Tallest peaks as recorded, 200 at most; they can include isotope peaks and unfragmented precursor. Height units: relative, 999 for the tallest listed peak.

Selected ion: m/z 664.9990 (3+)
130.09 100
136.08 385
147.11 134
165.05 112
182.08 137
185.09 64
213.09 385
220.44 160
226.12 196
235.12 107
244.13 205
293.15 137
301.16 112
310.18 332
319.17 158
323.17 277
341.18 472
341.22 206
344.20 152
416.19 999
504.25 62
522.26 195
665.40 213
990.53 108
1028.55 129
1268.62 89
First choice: SGRDPNHFRPHGLPDKY
How sure: highly likely
Monoisotopic mass: 1991.9714 Da
Precursor error: +1.9 ppm
Matched intensity: 64%
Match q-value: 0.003
Annotated peaks: 136.08: imm Y, 182.08: y1+, 185.09: int DP-CO, 213.09: int DP, 235.12: int PH, 244.13: int DK, 293.15: y2-NH3+, 301.16: b3+, 310.18: y2+, 341.18: int PDK, 416.19: b4+, 504.25: y4-H2O+, 522.26: y4+

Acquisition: The sample was prepared from Equus caballus. Sample details: material: synovial fluid; health: healthy; collection: post mortem, abattoir; extract: ProteoMiner low-abundance protein enrichment, on-bead tryptic digest. Enzymatic digestion was performed using trypsin. The instrument in this experiment was Q Exactive.